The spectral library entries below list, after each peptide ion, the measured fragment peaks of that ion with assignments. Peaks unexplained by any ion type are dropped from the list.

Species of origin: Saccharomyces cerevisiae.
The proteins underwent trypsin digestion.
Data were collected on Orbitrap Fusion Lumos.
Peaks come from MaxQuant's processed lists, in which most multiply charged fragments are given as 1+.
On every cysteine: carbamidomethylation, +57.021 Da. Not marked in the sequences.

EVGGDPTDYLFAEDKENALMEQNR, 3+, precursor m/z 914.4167
199.108 | 46 "internal PT"
201.124 | 756 "a2"
211.108 | 191 "b2-H2O"
229.119 | 169 "b2"
230.078 | 312 "internal GGD"
268.130 | 94 "b3-H2O"
277.155 | 42 "internal YL"
279.098 | 56 "internal DY"
289.163 | 49 "y2"
296.125 | 99 "internal DPT-H2O"
314.136 | 294 "internal DPT"
325.152 | 65 "b4-H2O"
392.183 | 49 "internal DYL"
417.222 | 107 "y3"
429.163 | 32 "internal DPTD"
440.179 | 65 "b5-H2O"
477.200 | 164 "internal PTDY"
546.264 | 154 "y4"
590.283 | 139 "internal PTDYL"
677.305 | 318 "y5"
737.351 | 53 "internal PTDYLF"
790.390 | 285 "y6"
861.428 | 186 "y7"
958.442 | 32 "y8-NH3"
975.469 | 438 "y8"
1085.500 | 51 "y18-NH3²⁺"
1087.490 | 40 "y9-NH3"
1104.513 | 392 "y9"
1215.582 | 37 "y10-NH3"
1232.608 | 416 "y10"
1330.606 | 34 "y11-NH3"
1347.633 | 381 "y11"
1458.665 | 91 "y12-H2O"
1476.679 | 433 "y12"
1529.717 | 44 "y13-H2O"
1547.716 | 748 "y13"
1677.766 | 106 "y14-NH3"
1694.785 | 1000 "y14"
1807.870 | 380 "y15"
1970.932 | 356 "y16"
2085.959 | 230 "y17"
2187.008 | 194 "y18"
2266.042 | 163 "y19-H2O"
2284.061 | 996 "y19"
2399.092 | 58 "y20"
2495.110 | 60 "y22-H2O"
2513.133 | 431 "y22"
Confidence: high, 99%

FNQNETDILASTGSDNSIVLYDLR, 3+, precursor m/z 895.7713
185.128 | 46 "internal LA"
201.124 | 73 "internal SI"
226.083 | 44 "internal NE-H2O"
229.118 | 41 "internal DI"
243.109 | 88 "internal NQ"
244.092 | 48 "internal NE"
262.119 | 107 "b2"
288.203 | 903 "y2"
390.178 | 49 "b3"
392.184 | 54 "internal LYD"
403.231 | 247 "y3"
566.295 | 406 "y4"
616.238 | 63 "b5-NH3"
633.261 | 135 "b5"
679.379 | 601 "y5"
778.447 | 1000 "y6"
832.313 | 111 "b7-NH3"
849.339 | 464 "b7"
891.533 | 419 "y7"
945.397 | 331 "b8-NH3"
962.424 | 524 "b8"
978.562 | 328 "y8"
1075.511 | 93 "b9"
1092.606 | 488 "y9"
1146.551 | 75 "b10"
1207.630 | 352 "y10"
1294.667 | 400 "y11"
1334.660 | 102 "y12-NH3"
1351.688 | 922 "y12"
1452.736 | 288 "y13"
1522.745 | 64 "y14-NH3"
1539.771 | 374 "y14"
1610.802 | 65 "y15"
Confidence: high, 99%